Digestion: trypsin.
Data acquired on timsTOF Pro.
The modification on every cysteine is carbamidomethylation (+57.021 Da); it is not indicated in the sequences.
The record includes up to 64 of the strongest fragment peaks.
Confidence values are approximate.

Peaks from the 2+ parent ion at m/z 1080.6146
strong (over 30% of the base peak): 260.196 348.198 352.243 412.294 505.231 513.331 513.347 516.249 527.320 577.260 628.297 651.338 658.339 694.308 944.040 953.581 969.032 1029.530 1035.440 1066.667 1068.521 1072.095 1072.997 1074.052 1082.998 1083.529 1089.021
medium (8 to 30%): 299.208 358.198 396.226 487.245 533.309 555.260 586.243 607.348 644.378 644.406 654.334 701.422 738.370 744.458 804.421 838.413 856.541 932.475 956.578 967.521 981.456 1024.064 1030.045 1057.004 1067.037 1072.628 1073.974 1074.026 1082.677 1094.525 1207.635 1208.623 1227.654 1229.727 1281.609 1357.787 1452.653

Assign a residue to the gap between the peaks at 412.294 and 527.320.
Delta = 115.026; match: aspartate (D) (residue mass 115.027).

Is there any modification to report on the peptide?
No, nothing to report.

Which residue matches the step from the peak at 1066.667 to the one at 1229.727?
A difference of 163.060 is observed; it matches tyrosine (Y), residue mass 163.063.

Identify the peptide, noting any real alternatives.
ILGKDFEQYLPIVMGPVLK [0.99]

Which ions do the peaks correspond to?
| m/z | ion |
|---|---|
| 260.20 | y_2 |
| 644.38 | y_6 |
| 953.58 | y_9 |
| 1066.67 | y_10 |
| 1229.73 | y_11 |
| 1357.79 | y_12 |
| 967.52 | y_17²⁺ |
| 1024.06 | y_18²⁺ |
| 412.29 | b_4 |
| 527.32 | b_5 |
| 1207.64 | b_10 |
| 1072.10 | precursor-NH3²⁺ |
| 299.21 | int(LGK) |

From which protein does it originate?
IPO4/5-like TPR repeats domain-containing protein (XAT740_LOCUS31644, A0A815HM54, Adineta ricciae), residues 621 to 639 (other genes whose proteins hold it: 11).

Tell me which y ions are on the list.
y2, y6, y9, y10, y11, y12, y17 and y18.